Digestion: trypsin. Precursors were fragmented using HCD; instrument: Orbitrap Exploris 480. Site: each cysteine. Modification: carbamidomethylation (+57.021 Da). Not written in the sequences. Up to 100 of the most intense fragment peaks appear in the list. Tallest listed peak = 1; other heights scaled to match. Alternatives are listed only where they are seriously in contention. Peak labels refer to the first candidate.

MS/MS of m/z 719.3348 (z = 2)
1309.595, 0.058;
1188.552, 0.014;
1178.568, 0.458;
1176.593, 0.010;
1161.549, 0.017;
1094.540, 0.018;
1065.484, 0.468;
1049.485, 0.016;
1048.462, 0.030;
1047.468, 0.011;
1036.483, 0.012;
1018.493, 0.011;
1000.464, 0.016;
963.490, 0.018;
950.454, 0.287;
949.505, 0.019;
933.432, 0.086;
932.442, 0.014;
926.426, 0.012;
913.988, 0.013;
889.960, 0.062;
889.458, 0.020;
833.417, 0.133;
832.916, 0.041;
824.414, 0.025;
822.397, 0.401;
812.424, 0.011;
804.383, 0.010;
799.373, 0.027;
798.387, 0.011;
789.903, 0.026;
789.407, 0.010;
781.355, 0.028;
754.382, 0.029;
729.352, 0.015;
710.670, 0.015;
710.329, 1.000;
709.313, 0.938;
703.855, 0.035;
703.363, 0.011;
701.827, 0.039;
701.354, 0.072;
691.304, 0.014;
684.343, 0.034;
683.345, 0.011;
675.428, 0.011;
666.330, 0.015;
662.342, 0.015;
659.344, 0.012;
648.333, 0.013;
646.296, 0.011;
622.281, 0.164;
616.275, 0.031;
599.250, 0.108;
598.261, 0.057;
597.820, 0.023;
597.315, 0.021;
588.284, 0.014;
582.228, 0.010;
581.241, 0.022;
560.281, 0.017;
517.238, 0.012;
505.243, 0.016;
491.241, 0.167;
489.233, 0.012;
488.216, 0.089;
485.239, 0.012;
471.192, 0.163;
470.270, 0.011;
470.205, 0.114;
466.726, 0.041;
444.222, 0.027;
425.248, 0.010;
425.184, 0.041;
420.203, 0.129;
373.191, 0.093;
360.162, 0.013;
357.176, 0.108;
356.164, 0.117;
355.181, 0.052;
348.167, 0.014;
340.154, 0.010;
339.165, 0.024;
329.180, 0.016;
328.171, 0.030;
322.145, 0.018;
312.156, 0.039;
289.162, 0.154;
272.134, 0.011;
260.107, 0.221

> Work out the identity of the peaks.
260.107 is b2, 272.134 is y3-NH3, 289.162 is y3, 329.180 is int QIS, 355.181 is b3-H2O, 356.164 is b3-NH3, 357.176 is int LDQ, 373.191 is b3, 420.203 is y4, 466.726 is y9-H2O^2, 470.205 is b4-H2O, 471.192 is b4-NH3, 488.216 is b4, 491.241 is y5, 588.284 is a5, 598.261 is b5-H2O, 599.250 is b5-NH3, 616.275 is b5, 622.281 is y6, 646.296 is y12-H2O^2, 691.304 is y7-H2O, 709.313 is y7, 710.329 is parent-H2O^2, 798.387 is b7-H2O, 799.373 is b7-NH3, 804.383 is y8-H2O, 822.397 is y8, 932.442 is y9-H2O, 933.432 is y9-NH3, 950.454 is y9, 1000.464 is b9-H2O, 1047.468 is y10-H2O, 1048.462 is y10-NH3, 1065.484 is y10, 1161.549 is y11-NH3, 1178.568 is y11

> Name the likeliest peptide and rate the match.
QMLDQISMAMGGR - 0.99

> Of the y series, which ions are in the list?
y3, y4, y5, y6, y7, y8, y9, y10 and y11.

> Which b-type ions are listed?
b2, b3, b4 and b5.